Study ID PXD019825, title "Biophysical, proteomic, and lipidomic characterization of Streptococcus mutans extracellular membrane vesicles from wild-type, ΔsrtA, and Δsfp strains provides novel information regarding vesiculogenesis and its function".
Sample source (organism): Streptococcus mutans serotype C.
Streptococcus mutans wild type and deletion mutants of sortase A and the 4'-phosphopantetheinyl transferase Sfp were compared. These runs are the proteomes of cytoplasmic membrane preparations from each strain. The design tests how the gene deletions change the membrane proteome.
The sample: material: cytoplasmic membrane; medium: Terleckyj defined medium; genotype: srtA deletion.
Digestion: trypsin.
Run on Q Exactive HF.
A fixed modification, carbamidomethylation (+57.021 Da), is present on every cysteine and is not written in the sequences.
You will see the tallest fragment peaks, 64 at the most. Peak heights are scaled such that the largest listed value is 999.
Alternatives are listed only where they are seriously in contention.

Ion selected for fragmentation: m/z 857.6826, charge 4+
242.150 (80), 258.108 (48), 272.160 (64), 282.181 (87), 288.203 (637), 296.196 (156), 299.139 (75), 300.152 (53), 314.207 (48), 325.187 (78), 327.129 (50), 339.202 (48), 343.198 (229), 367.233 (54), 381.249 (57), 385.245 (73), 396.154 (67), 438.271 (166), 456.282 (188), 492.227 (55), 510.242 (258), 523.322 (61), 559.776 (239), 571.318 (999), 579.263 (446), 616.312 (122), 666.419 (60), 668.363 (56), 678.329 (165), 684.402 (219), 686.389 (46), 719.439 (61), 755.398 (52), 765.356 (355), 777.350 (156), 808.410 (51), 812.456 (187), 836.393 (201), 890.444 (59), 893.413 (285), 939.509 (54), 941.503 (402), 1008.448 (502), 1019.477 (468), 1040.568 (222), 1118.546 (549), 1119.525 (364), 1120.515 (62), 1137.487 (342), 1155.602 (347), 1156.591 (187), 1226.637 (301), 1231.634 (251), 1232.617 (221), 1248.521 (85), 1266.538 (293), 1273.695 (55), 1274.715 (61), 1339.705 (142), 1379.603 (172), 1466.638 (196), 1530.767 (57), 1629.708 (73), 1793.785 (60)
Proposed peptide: ITVAAPIAVTGESALAGIYYSLEEN[+0.9840]GASVSEESK - 90%
Modifications: deamidation on N25
Calculated monoisotopic mass: 3426.6930 Da
Precursor error: +2.4 ppm
Matched intensity: 38%
Stretches of unproven order: I1-V3, P6-I7, A8-Y19, E31-K34
Fragment ions:
ion	m/z
internal VAA	242.15
internal TVA	272.16
internal API	282.18
b3-H2O	296.20
b3	314.21
internal VAAP	339.20
internal TVAA	343.20
b4-H2O	367.23
internal PIAV	381.25
b4	385.25
b5-H2O	438.27
b5	456.28
y4	492.23
y5	579.26
b7	666.42
y6	678.33
b8-H2O	719.44
y7	765.36
y8	836.39
y9	893.41
y10	1008.45
y11	1137.49
y12-H2O	1248.52
y12	1266.54
y13	1379.60
y14	1466.64
y15	1629.71